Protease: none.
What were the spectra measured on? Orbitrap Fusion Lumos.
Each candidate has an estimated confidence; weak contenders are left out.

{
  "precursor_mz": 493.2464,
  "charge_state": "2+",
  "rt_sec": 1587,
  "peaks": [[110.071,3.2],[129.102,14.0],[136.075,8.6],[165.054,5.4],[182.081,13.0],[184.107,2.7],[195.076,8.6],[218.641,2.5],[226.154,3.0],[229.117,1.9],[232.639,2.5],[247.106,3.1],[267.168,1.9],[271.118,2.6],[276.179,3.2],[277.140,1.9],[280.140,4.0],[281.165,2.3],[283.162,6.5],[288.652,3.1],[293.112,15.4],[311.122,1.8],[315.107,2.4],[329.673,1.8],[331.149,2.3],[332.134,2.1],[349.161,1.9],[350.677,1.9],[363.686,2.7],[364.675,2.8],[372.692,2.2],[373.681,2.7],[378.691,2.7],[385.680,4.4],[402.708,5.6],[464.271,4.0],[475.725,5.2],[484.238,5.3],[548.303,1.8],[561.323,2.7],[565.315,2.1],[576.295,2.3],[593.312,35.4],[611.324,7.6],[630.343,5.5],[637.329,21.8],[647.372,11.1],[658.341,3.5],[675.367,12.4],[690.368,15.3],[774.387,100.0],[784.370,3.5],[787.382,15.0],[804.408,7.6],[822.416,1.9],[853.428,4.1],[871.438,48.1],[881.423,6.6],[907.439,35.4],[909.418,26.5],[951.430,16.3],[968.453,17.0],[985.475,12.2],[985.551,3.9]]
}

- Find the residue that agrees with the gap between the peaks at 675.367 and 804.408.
  Peak-to-peak difference 129.041; matches glutamate (E), residue mass 129.043.

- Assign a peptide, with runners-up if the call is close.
  NPHRAVEY (0.99)

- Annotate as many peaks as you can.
    182.081 y1
  311.122 y2
  637.329 y5
  774.387 y6
  871.438 y7
  349.161 b3
  576.295 b5
  288.652 b5++
  675.367 b6
  804.408 b7
  402.708 b7++
  293.112 y2-H2O
  378.691 y6-H2O++
  853.428 y7-H2O
  195.076 b2-NH3
  331.149 b3-H2O
  332.134 b3-NH3
  280.140 b5-NH3++
  658.341 b6-NH3
  329.673 b6-NH3++
  787.382 b7-NH3
  184.107 a2
  548.303 a5
  647.372 a6
  484.238 precursor-H2O++
  985.475 precursor
  229.117 internal-VE
  464.271 internal-HRAV
  561.323 internal-PHRAV
  690.368 internal-PHRAVE
  110.071 imm(H)
  136.075 imm(Y)

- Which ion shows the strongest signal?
  What appears at m/z 774.387 is y6, namely the last 6 residues (HRAVEY), charge 1+.